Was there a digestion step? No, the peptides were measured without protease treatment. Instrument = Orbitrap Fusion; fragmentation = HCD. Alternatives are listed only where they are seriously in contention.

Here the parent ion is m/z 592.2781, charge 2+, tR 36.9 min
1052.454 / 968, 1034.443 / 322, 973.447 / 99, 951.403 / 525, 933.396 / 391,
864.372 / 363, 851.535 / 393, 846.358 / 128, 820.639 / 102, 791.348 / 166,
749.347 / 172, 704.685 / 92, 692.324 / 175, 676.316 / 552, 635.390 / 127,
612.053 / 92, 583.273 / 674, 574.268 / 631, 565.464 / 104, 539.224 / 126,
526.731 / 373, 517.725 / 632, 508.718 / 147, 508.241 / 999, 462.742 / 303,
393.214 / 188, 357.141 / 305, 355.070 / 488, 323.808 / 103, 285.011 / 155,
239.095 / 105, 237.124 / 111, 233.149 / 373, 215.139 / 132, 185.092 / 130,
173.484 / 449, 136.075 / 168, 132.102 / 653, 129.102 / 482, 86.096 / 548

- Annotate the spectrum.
  132.102	y1 +L
233.149	y2 +T
676.316	y7
791.348	y8 +D
393.214	b3 +KTY
508.241	b4 +D
692.324	b6 +PS
749.347	b7 +G
864.372	b8 +D
951.403	b9 +S
1052.454	b10 +T
526.731	b10++
215.139	y2-H2O
846.358	b8-H2O
933.396	b9-H2O
1034.443	b10-H2O
517.725	b10-H2O++
583.273	precursor-H2O++
185.092	int. PS
357.141	int. DPSG
86.096	imm. L/I
136.075	imm. Y

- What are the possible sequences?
  KTYDPSGDSTL
ID confidence: 99%
Other candidates: none close